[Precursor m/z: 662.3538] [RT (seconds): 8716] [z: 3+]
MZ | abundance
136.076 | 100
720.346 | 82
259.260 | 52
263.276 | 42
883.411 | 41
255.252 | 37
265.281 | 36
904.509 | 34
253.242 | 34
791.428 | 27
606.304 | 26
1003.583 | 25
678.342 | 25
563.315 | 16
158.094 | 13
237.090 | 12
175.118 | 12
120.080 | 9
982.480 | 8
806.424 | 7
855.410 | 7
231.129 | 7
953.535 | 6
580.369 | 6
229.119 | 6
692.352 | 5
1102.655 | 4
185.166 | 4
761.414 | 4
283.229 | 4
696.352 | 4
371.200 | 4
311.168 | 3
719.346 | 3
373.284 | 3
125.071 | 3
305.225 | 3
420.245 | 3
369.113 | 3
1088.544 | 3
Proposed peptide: [TMTpro]-DGENYVVLLDSTLSR - 99%
Modifications: a TMTpro tag on the N-terminus
Chemical formula: C80[13C]7H142N20[15N]2O30
Calculated mass: 1984.0438 Da
Matched intensity: 59%
Bonds covered: 10 of 14
Order taken from the database: G2-E3, S11-S14
Fragment assignments: 136.076 (immonium Y), 720.346 (b(4)+), 883.411 (b(5)+), 904.509 (y(8)+), 791.428 (y(7)+), 606.304 (b(3)+), 1003.583 (y(9)+), 678.342 (y(6)+), 563.315 (y(5)+), 158.094 (y(1)-NH3+), 175.118 (y(1)+), 982.480 (b(6)+), 229.119 (int(LD)), 692.352 (a(4)+), 1102.655 (y(10)+), 420.245 (b(1)+)

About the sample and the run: Sample from Cricetulus griseus. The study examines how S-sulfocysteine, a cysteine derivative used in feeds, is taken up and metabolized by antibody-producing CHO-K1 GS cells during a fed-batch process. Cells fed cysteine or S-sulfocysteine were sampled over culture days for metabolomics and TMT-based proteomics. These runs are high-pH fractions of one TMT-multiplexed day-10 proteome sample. The sample: run type: fraction series; strain: CHO-K1 GS; material: cells; extract: tryptic peptides, high pH reversed-phase fraction; fraction: fraction 2. Digestion: trypsin. The spectra were recorded on timsTOF Pro.